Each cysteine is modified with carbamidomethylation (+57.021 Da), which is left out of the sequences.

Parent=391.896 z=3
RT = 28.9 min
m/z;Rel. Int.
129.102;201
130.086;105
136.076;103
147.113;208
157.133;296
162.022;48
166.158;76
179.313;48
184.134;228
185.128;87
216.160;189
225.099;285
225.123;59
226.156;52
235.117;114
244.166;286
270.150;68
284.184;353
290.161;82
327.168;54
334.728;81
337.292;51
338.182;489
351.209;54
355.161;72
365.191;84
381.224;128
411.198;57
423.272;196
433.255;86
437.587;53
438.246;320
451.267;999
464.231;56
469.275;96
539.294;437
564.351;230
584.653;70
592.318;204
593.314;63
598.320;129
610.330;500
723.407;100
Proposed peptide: HSLIIATGPHK [very high]
Chemical formula: C53H88N16O14 | Bonds covered: 8 of 10 | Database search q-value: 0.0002 | From protein: DOMON domain-containing protein (RvY_13107-1, A0A1D1VLS2) | Precursor neutral mass: 1172.666 Da | Stretches of unproven order: H1-S2, P9-H10
Matched peaks: 129.102 y1-H2O, 130.086 y1-NH3, 147.113 y1, 157.133 IA-CO internal, 185.128 IA internal, 225.099 b2, 235.117 PH internal, 270.150 y5++, 327.168 ATGP internal, 338.182 b3, 381.224 y3, 423.272 a4, 433.255 b4-H2O, 438.246 y4, 451.267 b4, 539.294 y5, 564.351 b5, 592.318 y6-H2O, 610.330 y6

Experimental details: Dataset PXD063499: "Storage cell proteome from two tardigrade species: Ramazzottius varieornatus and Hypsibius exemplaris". Species in the dataset: Ramazzottius varieornatus and Hypsibius exemplaris. Experimental condition: material: storage cells; treatment: starved 48 h. Digest: trypsin. Which instrument and fragmentation? Orbitrap Exploris 480 and HCD.